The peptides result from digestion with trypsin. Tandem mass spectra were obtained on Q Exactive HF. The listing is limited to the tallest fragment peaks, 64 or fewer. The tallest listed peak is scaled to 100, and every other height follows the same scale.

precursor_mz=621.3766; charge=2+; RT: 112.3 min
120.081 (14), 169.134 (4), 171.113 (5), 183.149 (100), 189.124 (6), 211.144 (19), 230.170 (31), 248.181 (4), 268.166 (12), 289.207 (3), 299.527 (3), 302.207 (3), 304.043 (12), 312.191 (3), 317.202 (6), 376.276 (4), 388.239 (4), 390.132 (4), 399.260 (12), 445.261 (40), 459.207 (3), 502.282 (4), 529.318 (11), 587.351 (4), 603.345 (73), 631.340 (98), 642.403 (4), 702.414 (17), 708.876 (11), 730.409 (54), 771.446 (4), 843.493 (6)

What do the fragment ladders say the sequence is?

Precursor m/z 621.3766 at 2+ works out to 1240.739 Da neutral mass.

With water plus a proton (19.018) as the starting point, the y ladder from the C-terminus reads:
y2 189.124: +170.106 = perhaps A + V, or G + L/I (order unknown)
y3 302.207: +113.083 = L/I
y4 399.260: +97.053 = P
Taking the last y ion from MH+ leaves 842.49 = a gap of unknown composition

b ladder, read from the N-terminal end, beginning with a proton (1.007):
b1 317.202: +316.195 = S with the terminal +229.16
b2 388.239: +71.037 = A
b3 445.261: +57.022 = G
b4 631.340: +186.079 = W
b5 730.409: +99.069 = V
b6 843.493: +113.084 = L/I

From these steps alone: [TMT6plex]-SAGWVLPL[170.106 Da]. Any L could be I.

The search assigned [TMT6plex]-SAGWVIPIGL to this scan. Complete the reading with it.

170.106: GL, 170.106 by calculation
Total: 1240.738 Da calculated, 1240.739 Da from the precursor.

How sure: firm
Fragment matches: 171.113 [y2-H2O], 183.149 [int. IP-CO], 189.124 [y2], 211.144 [int. IP], 230.170 [cleaved tag], 268.166 [int. PIG], 289.207 [a1], 302.207 [y3], 317.202 [b1], 388.239 [b2], 399.260 [y4], 445.261 [b3], 603.345 [a4], 631.340 [b4], 702.414 [a5], 730.409 [b5], 843.493 [b6]